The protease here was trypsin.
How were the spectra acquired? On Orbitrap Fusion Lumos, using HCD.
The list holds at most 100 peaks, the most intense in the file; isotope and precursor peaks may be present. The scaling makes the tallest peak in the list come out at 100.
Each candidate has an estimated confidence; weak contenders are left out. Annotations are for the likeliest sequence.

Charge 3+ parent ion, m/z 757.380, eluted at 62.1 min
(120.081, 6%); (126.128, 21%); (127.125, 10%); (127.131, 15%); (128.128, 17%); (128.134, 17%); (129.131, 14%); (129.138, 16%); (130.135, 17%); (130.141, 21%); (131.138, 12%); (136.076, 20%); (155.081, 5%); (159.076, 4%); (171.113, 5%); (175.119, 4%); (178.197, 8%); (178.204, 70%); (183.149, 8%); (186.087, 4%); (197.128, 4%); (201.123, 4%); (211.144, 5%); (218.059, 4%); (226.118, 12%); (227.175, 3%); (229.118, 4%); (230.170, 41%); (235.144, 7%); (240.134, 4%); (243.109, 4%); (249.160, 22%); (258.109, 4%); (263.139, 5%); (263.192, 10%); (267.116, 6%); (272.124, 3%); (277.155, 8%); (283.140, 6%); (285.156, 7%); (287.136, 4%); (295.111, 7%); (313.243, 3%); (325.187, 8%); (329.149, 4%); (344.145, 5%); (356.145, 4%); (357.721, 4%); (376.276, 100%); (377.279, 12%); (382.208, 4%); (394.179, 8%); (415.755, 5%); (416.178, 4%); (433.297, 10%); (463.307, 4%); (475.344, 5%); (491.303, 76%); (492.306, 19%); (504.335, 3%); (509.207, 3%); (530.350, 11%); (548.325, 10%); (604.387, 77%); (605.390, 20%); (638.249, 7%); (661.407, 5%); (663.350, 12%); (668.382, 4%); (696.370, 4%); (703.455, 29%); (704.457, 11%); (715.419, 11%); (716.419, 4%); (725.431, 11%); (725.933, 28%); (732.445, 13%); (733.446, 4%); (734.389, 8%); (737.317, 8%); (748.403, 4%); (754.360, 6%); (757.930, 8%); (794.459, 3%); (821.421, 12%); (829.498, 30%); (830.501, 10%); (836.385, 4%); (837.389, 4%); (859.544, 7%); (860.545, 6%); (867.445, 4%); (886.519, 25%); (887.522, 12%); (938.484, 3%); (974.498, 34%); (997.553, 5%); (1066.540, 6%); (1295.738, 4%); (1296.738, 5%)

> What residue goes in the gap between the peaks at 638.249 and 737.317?
The gap comes to 99.068. The residue that fits is valine (V), residue mass 99.068.

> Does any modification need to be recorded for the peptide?
Yes. Modification list: oxidation on M1, carbamidomethylation on C12 and a TMT 6/10/11-plex tag on K18.

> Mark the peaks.
376.276 is y1 +K[TMT6plex]; 491.303 is y2 +D; 604.387 is y3 +L; 703.455 is y4 +V; 859.544 is y6 +GV; 295.111 is b2 +M[Oxidation]F; 394.179 is b3 +V; 509.207 is b4 +D; 638.249 is b5 +E; 737.317 is b6 +V; 836.385 is b7 +V; 267.116 is a2; 287.136 is int. TGQ; 344.145 is int. VDE; 416.178 is int. TGQE; 120.081 is immonium F; 230.170 is cleaved tag; 126.128 is reporter ion; 127.125 is reporter ion; 127.131 is reporter ion; 128.128 is reporter ion; 128.134 is reporter ion; 129.131 is reporter ion; 129.138 is reporter ion; 130.135 is reporter ion; 130.141 is reporter ion; 131.138 is reporter ion; 377.279 is y1 M+1; 492.306 is y2 M+1; 605.390 is y3 M+1; 704.457 is y4 M+1; 860.545 is y6 M+1

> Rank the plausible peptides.
  M[Oxidation]FVDEVVTGQEC[Carbamidomethyl]GVVLDK[TMT6plex], 0.99

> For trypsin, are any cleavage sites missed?
Missed cleavages: none.

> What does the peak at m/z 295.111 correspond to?
That peak, m/z 295.111, is b2: the first 2 residues (MF), charge 1+.